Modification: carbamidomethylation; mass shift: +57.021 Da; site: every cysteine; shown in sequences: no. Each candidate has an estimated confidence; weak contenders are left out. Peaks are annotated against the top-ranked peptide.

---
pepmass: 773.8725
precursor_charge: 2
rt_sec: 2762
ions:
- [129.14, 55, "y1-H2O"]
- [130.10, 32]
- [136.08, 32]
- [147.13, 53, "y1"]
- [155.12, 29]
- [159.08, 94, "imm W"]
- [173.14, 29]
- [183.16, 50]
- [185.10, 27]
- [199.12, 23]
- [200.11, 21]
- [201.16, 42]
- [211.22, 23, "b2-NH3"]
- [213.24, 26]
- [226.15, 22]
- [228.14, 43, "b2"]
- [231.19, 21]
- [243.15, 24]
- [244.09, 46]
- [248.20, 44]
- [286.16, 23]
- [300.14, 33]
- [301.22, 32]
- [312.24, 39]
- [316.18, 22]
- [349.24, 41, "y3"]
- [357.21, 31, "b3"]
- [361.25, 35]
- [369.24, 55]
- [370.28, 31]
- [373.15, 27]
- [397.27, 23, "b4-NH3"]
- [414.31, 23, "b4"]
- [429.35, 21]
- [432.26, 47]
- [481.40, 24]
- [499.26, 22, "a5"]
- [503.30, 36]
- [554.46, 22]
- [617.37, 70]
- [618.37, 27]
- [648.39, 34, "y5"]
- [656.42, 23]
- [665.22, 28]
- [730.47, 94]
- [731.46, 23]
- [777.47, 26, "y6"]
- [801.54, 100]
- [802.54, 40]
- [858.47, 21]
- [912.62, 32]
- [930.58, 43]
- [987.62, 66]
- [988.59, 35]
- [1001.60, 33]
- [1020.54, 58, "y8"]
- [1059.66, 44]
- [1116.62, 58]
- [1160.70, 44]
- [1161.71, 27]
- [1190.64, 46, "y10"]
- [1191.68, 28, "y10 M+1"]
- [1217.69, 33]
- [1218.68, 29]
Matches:
1) LNEGINEEWISDK	very strong
Error: -0.4 ppm | Share of listed intensity explained: 25% | Bonds covered: 8 of 12 | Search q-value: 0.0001

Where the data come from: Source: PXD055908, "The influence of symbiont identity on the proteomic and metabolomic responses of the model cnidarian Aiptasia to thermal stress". The specimen is from Exaiptasia diaphana. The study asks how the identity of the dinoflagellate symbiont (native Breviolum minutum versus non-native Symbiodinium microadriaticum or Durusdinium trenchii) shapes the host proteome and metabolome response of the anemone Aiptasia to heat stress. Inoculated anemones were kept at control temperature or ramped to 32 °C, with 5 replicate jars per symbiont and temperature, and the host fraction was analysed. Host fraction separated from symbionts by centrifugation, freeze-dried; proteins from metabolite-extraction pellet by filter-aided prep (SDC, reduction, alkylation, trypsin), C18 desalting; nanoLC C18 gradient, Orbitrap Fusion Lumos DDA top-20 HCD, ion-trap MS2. Experimental condition: material: host tissue fraction (symbionts removed). Protein cleavage by trypsin. The mass spectrometer used was Orbitrap Fusion Lumos, with HCD as the fragmentation method. The fragment scans are low resolution (about ±0.5 m/z).